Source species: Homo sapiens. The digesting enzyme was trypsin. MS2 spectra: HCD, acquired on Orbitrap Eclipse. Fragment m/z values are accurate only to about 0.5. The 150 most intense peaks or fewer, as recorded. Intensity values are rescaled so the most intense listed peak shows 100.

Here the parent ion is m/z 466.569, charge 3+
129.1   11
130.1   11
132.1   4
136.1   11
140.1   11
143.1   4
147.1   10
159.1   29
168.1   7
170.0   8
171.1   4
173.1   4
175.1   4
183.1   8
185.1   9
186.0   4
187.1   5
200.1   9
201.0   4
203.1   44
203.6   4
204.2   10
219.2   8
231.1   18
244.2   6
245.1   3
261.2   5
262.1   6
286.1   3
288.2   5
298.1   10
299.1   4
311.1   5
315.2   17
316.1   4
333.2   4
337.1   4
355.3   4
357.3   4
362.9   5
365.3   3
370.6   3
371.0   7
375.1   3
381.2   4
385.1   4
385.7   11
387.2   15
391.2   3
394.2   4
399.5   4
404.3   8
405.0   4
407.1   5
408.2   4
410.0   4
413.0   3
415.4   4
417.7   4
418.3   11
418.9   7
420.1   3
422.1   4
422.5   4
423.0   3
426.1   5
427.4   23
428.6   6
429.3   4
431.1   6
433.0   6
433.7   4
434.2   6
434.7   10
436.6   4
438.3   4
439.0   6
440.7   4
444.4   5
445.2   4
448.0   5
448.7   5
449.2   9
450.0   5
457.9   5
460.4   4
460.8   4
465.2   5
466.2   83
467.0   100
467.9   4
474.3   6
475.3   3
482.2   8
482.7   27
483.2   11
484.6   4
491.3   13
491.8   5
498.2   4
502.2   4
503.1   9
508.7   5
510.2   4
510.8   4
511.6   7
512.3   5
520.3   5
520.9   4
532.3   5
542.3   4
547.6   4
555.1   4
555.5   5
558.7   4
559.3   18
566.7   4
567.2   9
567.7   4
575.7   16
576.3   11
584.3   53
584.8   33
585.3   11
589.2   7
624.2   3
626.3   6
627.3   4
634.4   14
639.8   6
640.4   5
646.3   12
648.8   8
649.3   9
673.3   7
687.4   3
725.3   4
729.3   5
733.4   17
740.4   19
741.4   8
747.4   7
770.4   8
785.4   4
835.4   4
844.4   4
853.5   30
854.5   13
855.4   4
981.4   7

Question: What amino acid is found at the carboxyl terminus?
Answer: Lysine, i.e. K.

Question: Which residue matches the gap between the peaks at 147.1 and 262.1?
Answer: Delta = 115.0; match: aspartate (D) (residue mass 115.0).

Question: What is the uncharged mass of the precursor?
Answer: 1396.685 Da, which is the difference m/z − 1.00728 multiplied by 3.

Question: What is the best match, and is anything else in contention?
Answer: TEWQLNAHRDK
Assignment confidence: 99%
Other candidates: nothing close

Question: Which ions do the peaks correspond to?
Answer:
y1	147.1
y2	262.1
y3	418.3
y4	555.5
y6	740.4
y6²⁺	371.0
y7	853.5
y7²⁺	427.4
y8	981.4
y9²⁺	584.3
y10²⁺	648.8
b2	231.1
a2	203.1
precursor-H2O³⁺	460.8
imm. W	159.1
y6+i	741.4
y7+i	854.5

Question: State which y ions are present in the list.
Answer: y1, y2, y3, y4, y6, y7, y8, y9 and y10.